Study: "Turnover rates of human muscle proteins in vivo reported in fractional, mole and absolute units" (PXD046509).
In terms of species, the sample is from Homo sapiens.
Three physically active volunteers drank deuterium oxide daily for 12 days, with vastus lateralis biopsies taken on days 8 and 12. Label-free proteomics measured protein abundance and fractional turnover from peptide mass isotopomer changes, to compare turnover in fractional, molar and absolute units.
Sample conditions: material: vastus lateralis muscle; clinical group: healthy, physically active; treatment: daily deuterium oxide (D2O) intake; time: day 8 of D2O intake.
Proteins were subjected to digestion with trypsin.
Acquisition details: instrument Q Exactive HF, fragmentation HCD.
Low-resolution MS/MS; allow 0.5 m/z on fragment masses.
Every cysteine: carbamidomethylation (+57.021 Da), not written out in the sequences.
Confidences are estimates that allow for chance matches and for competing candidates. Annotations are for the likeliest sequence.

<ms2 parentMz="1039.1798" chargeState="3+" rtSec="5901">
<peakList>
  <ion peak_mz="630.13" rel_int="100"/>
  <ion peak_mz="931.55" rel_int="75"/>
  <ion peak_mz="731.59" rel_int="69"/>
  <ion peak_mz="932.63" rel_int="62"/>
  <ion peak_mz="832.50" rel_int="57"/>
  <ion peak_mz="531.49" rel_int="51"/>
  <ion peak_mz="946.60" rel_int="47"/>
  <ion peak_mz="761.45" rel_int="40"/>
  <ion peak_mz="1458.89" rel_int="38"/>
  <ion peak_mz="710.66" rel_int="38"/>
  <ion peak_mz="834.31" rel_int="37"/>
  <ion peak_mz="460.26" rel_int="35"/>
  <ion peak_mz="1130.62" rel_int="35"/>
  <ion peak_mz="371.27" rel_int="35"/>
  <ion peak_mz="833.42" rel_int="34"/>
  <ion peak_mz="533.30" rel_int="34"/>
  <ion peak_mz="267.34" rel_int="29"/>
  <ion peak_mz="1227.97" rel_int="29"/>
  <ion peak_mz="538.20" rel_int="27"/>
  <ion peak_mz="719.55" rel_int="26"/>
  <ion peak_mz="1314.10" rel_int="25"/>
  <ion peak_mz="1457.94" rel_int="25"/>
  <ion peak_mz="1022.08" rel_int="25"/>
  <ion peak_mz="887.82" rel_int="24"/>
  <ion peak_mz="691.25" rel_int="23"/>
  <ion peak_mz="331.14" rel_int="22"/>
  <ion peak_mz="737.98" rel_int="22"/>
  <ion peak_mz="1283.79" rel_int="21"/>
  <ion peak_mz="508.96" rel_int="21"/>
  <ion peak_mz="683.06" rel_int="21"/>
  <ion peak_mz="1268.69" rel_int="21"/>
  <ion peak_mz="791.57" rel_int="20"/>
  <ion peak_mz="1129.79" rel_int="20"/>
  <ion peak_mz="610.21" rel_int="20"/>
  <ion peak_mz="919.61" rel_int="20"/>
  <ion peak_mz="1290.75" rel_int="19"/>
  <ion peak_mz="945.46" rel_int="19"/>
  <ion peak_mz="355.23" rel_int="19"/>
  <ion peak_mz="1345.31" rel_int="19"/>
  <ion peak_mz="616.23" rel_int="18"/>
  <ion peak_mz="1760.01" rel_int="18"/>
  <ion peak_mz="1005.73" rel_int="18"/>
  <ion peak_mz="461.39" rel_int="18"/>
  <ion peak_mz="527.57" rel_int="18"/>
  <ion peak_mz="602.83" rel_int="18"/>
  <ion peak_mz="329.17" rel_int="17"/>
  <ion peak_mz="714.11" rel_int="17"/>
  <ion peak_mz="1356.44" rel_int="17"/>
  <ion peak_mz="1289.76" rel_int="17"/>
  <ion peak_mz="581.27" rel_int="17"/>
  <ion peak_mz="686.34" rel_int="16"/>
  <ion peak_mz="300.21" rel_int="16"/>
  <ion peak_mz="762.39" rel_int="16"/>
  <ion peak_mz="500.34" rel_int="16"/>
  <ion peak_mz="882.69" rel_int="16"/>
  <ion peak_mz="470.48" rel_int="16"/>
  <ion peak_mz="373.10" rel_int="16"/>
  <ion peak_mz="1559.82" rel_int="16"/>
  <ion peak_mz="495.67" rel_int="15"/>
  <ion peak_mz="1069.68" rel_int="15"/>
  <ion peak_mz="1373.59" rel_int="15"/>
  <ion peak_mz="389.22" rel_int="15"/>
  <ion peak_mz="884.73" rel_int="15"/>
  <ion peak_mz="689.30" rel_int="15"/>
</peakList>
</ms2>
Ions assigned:
| m/z | ion |
|---|---|
| 931.55 | y9+ |
| 731.59 | y7+ |
| 832.50 | b8+ |
| 531.49 | b5+ |
| 761.45 | b7+ |
| 460.26 | b4+ |
| 833.42 | b8+ M+1 |
| 1227.97 | b24-H2O++ |
| 1457.94 | y14+ |
| 331.14 | b3+ |
| 1129.79 | y11+ |
| 945.46 | b9+ |
| 1289.76 | y12+ |
| 762.39 | b7+ M+1 |
Best hit: (carb)-MGVEAVMALLEGTPDTPACVVSLSGNQAVR
Conf.: 0.40
Measured neutral mass: 3114.518 Da